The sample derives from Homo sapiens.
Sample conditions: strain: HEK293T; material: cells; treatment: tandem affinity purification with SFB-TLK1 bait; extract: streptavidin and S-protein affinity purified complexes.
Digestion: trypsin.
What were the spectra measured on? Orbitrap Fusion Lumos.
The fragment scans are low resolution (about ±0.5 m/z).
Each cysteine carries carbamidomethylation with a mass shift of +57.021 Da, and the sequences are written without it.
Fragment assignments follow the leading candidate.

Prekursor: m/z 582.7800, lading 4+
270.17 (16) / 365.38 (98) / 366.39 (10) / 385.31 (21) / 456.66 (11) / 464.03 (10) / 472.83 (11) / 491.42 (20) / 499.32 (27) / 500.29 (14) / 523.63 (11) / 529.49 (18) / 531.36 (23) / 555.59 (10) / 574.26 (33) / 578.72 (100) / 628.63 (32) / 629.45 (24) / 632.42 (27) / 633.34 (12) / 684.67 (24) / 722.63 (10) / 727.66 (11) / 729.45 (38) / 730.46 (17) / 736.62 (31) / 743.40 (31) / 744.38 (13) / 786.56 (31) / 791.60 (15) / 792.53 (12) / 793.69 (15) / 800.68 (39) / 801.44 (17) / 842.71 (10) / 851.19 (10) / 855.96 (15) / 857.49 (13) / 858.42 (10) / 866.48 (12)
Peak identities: 531.36 y4, 632.42 y5 +T, 729.45 y6 +P, 365.38 y6^2+, 866.48 y7 +H, 555.59 y9^2+ +KD, 628.63 y10^2+ +F, 736.62 y12^2+ +SQ, 793.69 y13^2+ +N, 851.19 y14^2+ +D, 270.17 b2 +RI, 385.31 b3 +N(deam), 499.32 b4 +N, 743.40 b6 +ED, 857.49 b7 +N, 472.83 b8^2+ +S, 800.68 b13^2+, 791.60 b13-H2O^2+, 491.42 y8^2+ or y12^3+, 578.72 precursor-H2O^4+, 633.34 y5 isotope, 730.46 y6 isotope, 744.38 b6 isotope
Shortlist:
1) RIN(deam)NEDNSQFKDHPTLNER (prob. 60%)
2) RINN(deam)EDNSQFKDHPTLNER (prob. 35%)
Localization is not certain.
Source protein: Serine/threonine-protein kinase tousled-like 1 (TLK1, Q9UKI8); Position in protein: 437-455; Species: Homo sapiens